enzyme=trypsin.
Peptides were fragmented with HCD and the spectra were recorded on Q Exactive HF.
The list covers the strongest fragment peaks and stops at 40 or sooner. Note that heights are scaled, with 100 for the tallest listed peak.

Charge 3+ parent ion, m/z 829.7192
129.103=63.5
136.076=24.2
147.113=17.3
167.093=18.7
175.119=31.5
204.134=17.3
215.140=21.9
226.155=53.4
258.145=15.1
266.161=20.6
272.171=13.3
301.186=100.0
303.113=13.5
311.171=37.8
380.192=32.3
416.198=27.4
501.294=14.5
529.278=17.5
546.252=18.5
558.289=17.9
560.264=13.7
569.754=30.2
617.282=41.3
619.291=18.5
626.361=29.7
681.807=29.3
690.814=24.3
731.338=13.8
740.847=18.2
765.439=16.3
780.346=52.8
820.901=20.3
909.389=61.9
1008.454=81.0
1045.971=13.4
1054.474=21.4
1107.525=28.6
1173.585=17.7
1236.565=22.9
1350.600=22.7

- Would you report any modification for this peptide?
  Yes, record carbamidomethylation on C17.

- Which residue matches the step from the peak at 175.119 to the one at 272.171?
  The residue matching the gap of 97.052 is proline (P), residue mass 97.053.

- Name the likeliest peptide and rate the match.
  EIHKEEYAHNEVVEYAC[+57.0215]NPR (confidence 99%)

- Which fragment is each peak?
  {"1008.45": "y8", "909.39": "y7", "780.35": "y6", "617.28": "y5", "380.19": "b3", "175.12": "y1", "681.81": "b11-H2O++", "1107.53": "y9", "690.81": "b11++", "136.08": "immonium Y", "1236.57": "y10", "1350.60": "y11", "215.14": "a2", "1054.47": "y17++", "266.16": "internal HK", "546.25": "y4", "258.15": "internal KE", "731.34": "b12-H2O++", "560.26": "b9-H2O++", "1045.97": "y17-NH3++", "272.17": "y2"}

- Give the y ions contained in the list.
  y1, y2, y4, y5, y6, y7, y8, y9, y10, y11 and y17.

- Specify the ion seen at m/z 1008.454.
  mz=1008.454; ion=y8; description=the last 8 residues (VEYACNPR), charge 1+